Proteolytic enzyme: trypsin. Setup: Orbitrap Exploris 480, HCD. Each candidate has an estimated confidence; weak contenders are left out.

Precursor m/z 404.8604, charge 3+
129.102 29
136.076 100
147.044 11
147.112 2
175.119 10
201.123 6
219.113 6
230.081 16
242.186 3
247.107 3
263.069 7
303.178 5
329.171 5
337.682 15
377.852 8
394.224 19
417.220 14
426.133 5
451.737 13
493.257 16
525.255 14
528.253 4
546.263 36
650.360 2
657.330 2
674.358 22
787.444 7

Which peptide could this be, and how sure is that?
{"YM(+15.99)DLKENQR": 0.99}

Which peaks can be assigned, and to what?
175.119 y1 +R, 303.178 y2 +Q, 417.220 y3 +N, 546.263 y4 +E, 674.358 y5 +K, 337.682 y5^2, 787.444 y6 +L, 394.224 y6^2, 451.737 y7^2 +D, 525.255 y8^2 +M(+15.99), 426.133 b3 +YM(+15.99)D, 528.253 y4-H2O, 657.330 y5-NH3, 329.171 y5-NH3^2, 493.257 y8-CH4SO^2, 247.107 b2-CH4SO, 242.186 internal-LK, 263.069 internal-M(+15.99)D, 136.076 imm Y

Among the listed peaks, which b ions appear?
b3.

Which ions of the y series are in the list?
y1, y2, y3, y4, y5, y6, y7 and y8.

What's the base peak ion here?
The ion imm Y accounts for m/z 136.076: the immonium ion of tyrosine.

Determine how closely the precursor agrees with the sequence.
Compared with the calculated m/z (404.8608), the error amounts to -0.9 ppm.